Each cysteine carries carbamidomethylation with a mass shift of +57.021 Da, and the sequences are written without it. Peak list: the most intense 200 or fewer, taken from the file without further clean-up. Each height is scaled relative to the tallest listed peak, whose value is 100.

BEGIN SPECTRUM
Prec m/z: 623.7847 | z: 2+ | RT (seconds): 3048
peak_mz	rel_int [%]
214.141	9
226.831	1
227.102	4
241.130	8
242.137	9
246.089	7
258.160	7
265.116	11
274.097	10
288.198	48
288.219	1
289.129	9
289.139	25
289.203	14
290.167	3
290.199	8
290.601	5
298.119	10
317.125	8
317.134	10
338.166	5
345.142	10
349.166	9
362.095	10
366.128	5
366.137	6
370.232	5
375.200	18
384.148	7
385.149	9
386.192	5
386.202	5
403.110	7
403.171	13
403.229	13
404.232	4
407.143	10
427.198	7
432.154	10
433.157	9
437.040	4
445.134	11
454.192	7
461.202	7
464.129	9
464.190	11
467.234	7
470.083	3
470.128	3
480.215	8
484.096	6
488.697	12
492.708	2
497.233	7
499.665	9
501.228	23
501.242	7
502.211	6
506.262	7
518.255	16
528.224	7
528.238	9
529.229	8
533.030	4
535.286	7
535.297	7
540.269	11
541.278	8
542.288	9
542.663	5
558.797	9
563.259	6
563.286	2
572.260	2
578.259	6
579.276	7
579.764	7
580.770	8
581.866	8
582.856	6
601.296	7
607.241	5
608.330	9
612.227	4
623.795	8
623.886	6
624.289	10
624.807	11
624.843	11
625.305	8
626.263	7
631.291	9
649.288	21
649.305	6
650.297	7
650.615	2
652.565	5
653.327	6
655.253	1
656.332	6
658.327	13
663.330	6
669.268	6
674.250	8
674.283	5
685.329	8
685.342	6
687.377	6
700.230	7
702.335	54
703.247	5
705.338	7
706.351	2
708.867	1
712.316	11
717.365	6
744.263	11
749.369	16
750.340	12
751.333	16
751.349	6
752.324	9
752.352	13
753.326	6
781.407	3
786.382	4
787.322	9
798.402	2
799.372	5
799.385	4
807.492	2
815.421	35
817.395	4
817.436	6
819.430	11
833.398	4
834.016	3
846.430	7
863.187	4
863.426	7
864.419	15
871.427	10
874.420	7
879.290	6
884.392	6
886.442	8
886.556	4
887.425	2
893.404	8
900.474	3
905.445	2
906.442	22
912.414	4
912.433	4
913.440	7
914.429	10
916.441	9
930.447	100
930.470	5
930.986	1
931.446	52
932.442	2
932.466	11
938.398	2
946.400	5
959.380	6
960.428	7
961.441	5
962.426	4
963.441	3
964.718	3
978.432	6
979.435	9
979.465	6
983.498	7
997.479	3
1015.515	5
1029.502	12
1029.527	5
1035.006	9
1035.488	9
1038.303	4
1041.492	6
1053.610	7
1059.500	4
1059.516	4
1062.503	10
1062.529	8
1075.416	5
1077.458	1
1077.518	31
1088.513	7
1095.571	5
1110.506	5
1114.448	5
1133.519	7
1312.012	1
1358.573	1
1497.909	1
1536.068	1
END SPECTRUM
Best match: unidentified
Neutral mass: 1245.555 Da

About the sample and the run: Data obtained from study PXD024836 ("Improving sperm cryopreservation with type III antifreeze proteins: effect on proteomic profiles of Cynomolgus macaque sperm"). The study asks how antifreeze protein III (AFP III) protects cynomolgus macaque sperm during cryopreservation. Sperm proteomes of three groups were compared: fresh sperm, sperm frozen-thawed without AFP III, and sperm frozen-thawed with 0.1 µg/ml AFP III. Sample conditions: organism: Macaca fascicularis; material: sperm. The enzyme used for digestion was trypsin. MS used: timsTOF Pro.